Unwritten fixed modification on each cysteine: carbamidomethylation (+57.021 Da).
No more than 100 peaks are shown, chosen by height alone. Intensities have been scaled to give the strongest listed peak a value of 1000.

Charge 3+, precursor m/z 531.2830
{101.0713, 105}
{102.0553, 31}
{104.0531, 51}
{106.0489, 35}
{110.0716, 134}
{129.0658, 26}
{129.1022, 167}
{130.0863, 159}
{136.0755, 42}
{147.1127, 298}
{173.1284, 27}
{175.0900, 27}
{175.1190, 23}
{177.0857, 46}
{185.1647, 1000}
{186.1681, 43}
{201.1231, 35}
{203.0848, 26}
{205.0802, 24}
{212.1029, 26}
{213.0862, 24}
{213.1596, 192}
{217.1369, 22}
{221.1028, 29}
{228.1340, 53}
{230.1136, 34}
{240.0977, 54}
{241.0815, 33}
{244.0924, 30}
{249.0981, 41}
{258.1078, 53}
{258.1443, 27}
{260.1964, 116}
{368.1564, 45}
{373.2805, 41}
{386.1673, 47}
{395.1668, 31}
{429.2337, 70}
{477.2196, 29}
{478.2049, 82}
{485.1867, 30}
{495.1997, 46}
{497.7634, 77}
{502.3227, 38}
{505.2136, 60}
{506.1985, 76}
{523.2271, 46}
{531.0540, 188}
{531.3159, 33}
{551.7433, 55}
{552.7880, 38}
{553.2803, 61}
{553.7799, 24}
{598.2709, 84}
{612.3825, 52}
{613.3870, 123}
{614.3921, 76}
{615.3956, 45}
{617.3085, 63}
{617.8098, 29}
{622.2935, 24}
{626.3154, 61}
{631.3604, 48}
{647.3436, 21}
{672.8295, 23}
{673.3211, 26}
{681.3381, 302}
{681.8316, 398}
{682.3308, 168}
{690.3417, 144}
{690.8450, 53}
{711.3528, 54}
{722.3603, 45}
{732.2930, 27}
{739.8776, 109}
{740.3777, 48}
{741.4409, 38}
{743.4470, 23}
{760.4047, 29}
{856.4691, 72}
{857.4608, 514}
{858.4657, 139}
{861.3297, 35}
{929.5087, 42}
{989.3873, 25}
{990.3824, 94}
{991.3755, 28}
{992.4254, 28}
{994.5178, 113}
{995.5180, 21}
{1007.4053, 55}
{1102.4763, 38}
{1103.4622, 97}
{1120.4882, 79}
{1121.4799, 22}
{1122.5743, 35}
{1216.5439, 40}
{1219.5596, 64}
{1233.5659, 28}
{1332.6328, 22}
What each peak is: 147.1127 [y1 +K], 260.1964 [y2 +I], 373.2805 [y3 +L], 502.3227 [y4 +E], 631.3604 [y5 +E], 760.4047 [y6 +E], 857.4608 [y7 +P], 429.2337 [y7++], 994.5178 [y8 +H], 497.7634 [y8++], 1122.5743 [y9 +Q], 626.3154 [y10++ +E], 690.3417 [y11++ +Q], 739.8776 [y12++ +V], 213.1596 [b2 +LV], 1219.5596 [b10], 1332.6328 [b11 +L], 129.1022 [y1-H2O], 130.0863 [y1-NH3], 552.7880 [y9-H2O++], 553.2803 [y9-NH3++], 617.3085 [y10-H2O++], 681.3381 [y11-H2O++], 681.8316 [y11-NH3++], 185.1647 [a2], 228.1340 [int. VQ], 230.1136 [int. QE-CO], 240.0977 [int. QE-H2O], 258.1078 [int. QE], 368.1564 [int. QEQ-H2O], 386.1673 [int. QEQ], 395.1668 [int. EQH], 485.1867 [int. PEEE], 523.2271 [int. QEQH], 598.2709 [int. PEEEL], 711.3528 [int. PEEELI], 101.0713 [imm. Q], 102.0553 [imm. E], 110.0716 [imm. H], 186.1681 [a2 iso1], 553.7799 [y9-NH3++ iso1], 617.8098 [y10-H2O++ iso1], 682.3308 [y11-NH3++ iso1], 690.8450 [y11++ iso1], 740.3777 [y12++ iso1], 858.4657 [y7 iso1], 995.5180 [y8 iso1]
Peptide call: LVQEQHPEEELIK
Reliability: very high, 99%
Mods: none | Mass error: +1.2 ppm | From protein: Spectrin alpha chain, non-erythrocytic 1 (SPTAN1, A0A0B8RZ36) | Stretches of unproven order: none

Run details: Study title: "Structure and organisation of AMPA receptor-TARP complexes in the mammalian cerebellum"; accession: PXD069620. Species of origin: Sus scrofa domesticus. Recorded for this sample: material: cerebellar synaptosome AMPA receptor complexes; treatment: GluA4 nanobody (Nb74) pull-down. The protein sample was treated with trypsin for digestion. Tandem mass spectra were obtained on Q Exactive Plus by means of HCD fragmentation.